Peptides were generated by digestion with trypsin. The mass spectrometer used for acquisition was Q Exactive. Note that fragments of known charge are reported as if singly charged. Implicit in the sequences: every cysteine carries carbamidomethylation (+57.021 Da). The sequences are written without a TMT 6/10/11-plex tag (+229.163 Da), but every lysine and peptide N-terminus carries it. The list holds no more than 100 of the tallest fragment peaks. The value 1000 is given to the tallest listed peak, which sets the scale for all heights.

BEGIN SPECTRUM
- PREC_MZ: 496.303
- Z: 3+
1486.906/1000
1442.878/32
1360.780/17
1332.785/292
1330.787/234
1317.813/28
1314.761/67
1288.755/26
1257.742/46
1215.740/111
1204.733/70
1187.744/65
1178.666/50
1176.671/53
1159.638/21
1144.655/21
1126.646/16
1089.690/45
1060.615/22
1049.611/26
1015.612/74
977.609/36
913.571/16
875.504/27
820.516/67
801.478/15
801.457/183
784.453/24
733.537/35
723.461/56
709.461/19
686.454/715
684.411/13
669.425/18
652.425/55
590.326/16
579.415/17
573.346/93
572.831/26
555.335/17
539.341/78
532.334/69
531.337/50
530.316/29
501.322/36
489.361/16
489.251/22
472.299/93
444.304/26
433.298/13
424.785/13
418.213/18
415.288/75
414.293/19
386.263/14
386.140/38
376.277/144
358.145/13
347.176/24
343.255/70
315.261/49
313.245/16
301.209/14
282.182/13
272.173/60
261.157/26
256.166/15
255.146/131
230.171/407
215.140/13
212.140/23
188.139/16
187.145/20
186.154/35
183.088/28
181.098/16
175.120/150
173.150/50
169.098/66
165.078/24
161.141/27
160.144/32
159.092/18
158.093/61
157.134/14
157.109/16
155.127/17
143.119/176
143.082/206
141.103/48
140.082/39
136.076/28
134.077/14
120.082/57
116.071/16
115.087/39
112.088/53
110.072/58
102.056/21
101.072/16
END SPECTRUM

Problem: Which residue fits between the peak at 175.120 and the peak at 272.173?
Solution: The gap amounts to 97.053; the matching residue is proline (P) at residue mass 97.053.

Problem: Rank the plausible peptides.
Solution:
1) LETLDGKPR 0.99

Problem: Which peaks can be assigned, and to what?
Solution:
102.056  imm(E)
112.088  imm(R-17)
157.109  y1-18
158.093  y1-17
175.120  y1
230.171  cleaved tag
255.146  y2-17
272.173  y2
315.261  a1
343.255  b1
444.304  a2
472.299  b2
530.316  int. DGK
555.335  b3-18
572.831  y8^2
573.346  b3
669.425  y4-17
686.454  y4
784.453  y5-17
801.457  b5
801.478  y5
1015.612  y7
1126.646  y8-18
1144.655  y8
1187.744  a7
1215.740  b7
1486.906  prec

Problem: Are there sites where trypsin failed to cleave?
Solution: None were missed.

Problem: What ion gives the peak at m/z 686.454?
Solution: What appears at m/z 686.454 is y4, namely the last 4 residues (GKPR), charge 1+.